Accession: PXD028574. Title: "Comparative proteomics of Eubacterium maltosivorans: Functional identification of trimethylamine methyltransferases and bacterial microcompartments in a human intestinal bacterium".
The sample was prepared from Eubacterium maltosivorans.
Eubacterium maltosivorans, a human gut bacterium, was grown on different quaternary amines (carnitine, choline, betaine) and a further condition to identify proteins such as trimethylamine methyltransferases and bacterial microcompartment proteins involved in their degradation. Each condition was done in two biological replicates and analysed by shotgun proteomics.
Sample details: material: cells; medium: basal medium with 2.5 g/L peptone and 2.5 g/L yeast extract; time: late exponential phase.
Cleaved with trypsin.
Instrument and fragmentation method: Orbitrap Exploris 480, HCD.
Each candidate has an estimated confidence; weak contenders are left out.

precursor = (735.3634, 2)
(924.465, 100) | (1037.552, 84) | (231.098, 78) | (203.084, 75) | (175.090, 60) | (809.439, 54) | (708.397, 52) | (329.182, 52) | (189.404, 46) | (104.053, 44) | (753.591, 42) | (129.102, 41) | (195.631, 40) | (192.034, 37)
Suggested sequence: MATELDTGLDLYK
Confidence: 90%
Modified residues: none
Calculated mass: 1468.7119 Da
Mass error: +0.2 ppm
Intensity explained: 73%
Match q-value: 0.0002
From protein: Gamma-glutamyl phosphate reductase (proA, A0A4P9CDB7)
Neutral mass: 1468.712 Da
Order taken from the database: M1-A2, T3-E4, G8-K13
Peak labels: y6 708.40, y7 809.44, y8 924.47, y9 1037.55, b2 203.08, y1-H2O 129.10, a2 175.09, int(TE) 231.10, M immonium 104.05